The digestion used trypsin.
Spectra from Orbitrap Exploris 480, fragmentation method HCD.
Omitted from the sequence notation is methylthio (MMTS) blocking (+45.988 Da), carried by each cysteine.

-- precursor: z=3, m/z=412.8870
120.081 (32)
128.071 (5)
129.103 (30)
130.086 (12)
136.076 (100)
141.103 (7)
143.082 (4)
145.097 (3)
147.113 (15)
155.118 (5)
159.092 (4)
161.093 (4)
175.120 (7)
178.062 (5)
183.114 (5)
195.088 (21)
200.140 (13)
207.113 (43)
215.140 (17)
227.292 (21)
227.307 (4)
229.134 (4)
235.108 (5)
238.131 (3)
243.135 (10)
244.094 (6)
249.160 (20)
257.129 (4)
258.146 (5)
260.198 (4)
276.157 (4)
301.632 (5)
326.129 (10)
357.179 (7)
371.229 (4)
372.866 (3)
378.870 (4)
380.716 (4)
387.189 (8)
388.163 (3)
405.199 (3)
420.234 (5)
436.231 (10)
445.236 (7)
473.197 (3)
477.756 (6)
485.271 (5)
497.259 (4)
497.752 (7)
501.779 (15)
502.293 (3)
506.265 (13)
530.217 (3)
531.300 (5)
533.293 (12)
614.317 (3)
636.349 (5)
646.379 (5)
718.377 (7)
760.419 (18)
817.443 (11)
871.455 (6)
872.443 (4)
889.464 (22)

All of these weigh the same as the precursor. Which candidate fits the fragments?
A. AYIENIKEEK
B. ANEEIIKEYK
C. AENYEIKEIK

Final answer: A, AYIENIKEEK.

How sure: near certain, 99%
Fragment matches: y1 at 147.11 | y2 at 276.16 | y3 at 405.20 | y4 at 533.29 | y5 at 646.38 | y6 at 760.42 | y6^2 at 380.72 | y7 at 889.46 | y7^2 at 445.24 | y8^2 at 501.78 | b2 at 235.11 | y1-18 at 129.10 | y1-17 at 130.09 | y2-18 at 258.15 | y3-18 at 387.19 | y7-18 at 871.46 | y7-17 at 872.44 | y7-18^2 at 436.23 | a2 at 207.11 | int(IE-28) at 215.14 | int(IE) at 243.14 | int(EN) at 244.09 | int(IEN) at 357.18 | int(IKE) at 371.23 | int(ENIK) at 485.27 | immonium Y at 136.08